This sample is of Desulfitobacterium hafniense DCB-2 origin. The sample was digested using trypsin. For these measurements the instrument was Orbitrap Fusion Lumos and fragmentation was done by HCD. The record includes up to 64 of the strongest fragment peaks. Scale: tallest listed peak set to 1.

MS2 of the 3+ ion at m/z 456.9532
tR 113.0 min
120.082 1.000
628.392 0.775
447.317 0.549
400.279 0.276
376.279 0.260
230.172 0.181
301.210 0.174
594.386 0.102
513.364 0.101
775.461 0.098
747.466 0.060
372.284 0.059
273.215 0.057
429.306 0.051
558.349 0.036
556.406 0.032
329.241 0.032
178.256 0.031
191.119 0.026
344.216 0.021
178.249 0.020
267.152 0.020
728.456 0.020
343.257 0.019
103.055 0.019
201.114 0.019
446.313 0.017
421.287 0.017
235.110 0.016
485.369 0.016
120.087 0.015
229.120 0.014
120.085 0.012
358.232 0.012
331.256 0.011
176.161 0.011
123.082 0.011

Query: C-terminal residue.
Residue: lysine (K).

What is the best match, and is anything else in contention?
(+229.16)-AVLDFFAK(+229.16)
Chance of being right: 99%
Could also be: none found

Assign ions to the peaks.
376.279 y1 | 447.317 y2 | 594.386 y3 | 301.210 b1 | 400.279 b2 | 513.364 b3 | 628.392 b4 | 775.461 b5 | 429.306 y2-18 | 273.215 a1 | 372.284 a2 | 485.369 a3 | 747.466 a5 | 229.120 int. LD | 120.082 imm. F | 230.172 intact tag

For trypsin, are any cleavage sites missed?
None.

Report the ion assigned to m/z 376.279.
The ion y1 gives the peak at m/z 376.279; it corresponds to the last residue (K), charge 1+.

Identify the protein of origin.
MarR family transcriptional regulator (Dhaf_2006, B8FRC8), residues 6 to 13.